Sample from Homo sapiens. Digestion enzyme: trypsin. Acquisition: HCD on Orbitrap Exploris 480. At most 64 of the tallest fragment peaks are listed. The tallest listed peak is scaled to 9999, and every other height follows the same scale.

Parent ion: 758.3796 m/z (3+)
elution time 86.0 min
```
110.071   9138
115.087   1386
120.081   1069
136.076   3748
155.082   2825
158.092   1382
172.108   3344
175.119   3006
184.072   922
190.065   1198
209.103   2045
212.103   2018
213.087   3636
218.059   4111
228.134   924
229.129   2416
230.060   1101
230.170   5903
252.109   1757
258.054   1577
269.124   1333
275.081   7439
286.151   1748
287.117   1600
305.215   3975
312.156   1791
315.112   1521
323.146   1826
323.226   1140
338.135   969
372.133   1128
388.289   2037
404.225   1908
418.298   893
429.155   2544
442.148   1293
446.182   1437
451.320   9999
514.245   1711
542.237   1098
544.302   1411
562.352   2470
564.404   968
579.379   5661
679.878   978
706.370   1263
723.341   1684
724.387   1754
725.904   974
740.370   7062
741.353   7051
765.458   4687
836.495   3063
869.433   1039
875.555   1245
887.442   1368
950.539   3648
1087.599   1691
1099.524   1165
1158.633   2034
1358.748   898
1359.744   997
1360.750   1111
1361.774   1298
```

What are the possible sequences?
C(+57.02)GGPGC(+57.02)GGLVTVAHNAWQK(+304.21)
Confidence in the match: very high

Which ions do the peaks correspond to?
451.320 -> y(1); 579.379 -> y(2); 765.458 -> y(3); 836.495 -> y(4); 950.539 -> y(5); 1087.599 -> y(6); 544.302 -> y(6) 2+; 1158.633 -> y(7); 1358.748 -> y(9); 679.878 -> y(9) 2+; 218.059 -> b(2); 275.081 -> b(3); 372.133 -> b(4); 429.155 -> b(5); 562.352 -> y(2)-NH3; 190.065 -> a(2); 212.103 -> internal-GGP; 228.134 -> internal-GGL; 269.124 -> internal-GGPG; 315.112 -> internal-PGC(+57.02); 323.146 -> internal-AHN; 542.237 -> internal-PGC(+57.02)GGL; 110.071 -> immonium H; 305.215 -> whole tag; 1359.744 -> y(9) 13C; 1360.750 -> y(9) 13C2

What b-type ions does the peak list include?
b2, b3, b4 and b5.

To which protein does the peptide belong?
Laminin subunit beta-1 (LAMB1, P07942), residues 1425 to 1443.